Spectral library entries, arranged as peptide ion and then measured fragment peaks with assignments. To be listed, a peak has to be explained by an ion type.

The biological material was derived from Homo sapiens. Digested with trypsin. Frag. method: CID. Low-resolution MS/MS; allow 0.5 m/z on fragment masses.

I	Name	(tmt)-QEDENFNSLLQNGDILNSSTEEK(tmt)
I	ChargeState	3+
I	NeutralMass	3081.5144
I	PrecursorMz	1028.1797
376.20 [537] y1
505.27 [578] y2
634.25 [304] y3
822.40 [544] y5
832.76 [303] y13++
859.98 [393] b13++
889.16 [370] y14++
909.33 [807] y6
910.51 [371] y6 13C
917.71 [510] b14++
974.23 [509] b15++
1106.30 [281] b7
1131.38 [301] b18++
1136.75 [999] y8
1306.53 [550] b9
1307.57 [537] b9 13C
1419.67 [642] b10
1420.67 [596] b10 13C
$$$$
Assignment confidence: 99%

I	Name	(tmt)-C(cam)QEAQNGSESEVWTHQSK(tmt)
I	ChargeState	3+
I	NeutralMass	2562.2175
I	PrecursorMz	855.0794
364.91 [283] y4++
376.21 [411] y1
390.06 [308] b1
463.21 [957] y2
464.29 [220] y2 13C
509.36 [378] b7++
558.15 [520] y7++
574.21 [287] y3-NH3
591.31 [963] y3
592.32 [355] y3 13C
647.13 [335] b3
718.17 [387] b4
728.26 [999] y4
729.35 [413] y4 13C
829.30 [764] y5
830.28 [486] y5 13C
846.37 [682] b5
960.27 [221] b6
978.37 [251] b15-NH3++ or b15-H2O++
987.19 [211] b15++
1015.38 [588] y6
1051.39 [512] b16++
1548.77 [228] b12
$$$$
Assignment confidence: 99%